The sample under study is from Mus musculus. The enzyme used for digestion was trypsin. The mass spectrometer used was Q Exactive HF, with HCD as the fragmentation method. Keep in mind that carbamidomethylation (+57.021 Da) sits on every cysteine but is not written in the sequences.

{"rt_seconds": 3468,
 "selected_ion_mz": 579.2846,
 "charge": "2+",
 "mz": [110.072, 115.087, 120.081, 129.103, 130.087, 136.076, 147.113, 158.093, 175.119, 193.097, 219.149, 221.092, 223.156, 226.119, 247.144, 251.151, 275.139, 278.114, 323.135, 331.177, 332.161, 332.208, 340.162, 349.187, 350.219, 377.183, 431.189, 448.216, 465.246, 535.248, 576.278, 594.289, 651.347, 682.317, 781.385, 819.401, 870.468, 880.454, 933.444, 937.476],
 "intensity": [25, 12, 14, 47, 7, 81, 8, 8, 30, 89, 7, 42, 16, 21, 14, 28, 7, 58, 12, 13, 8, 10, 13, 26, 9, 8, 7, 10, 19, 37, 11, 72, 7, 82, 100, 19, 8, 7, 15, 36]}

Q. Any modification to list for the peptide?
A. None.

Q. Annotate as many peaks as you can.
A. 175.119 (y1); 448.216 (y4); 535.248 (y5); 682.317 (y6); 781.385 (y7); 880.454 (y8); 937.476 (y9); 221.092 (b2); 278.114 (b3); 377.183 (b4); 158.093 (y1-NH3); 431.189 (y4-NH3); 193.097 (a2); 349.187 (a4); 219.149 (int VF-CO); 247.144 (int VF); 120.081 (immonium F); 136.076 (immonium Y)

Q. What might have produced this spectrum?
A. GYGVVFSSGER (secure)

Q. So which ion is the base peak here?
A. m/z 781.385, ion y7, the last 7 residues (VFSSGER), charge 1+.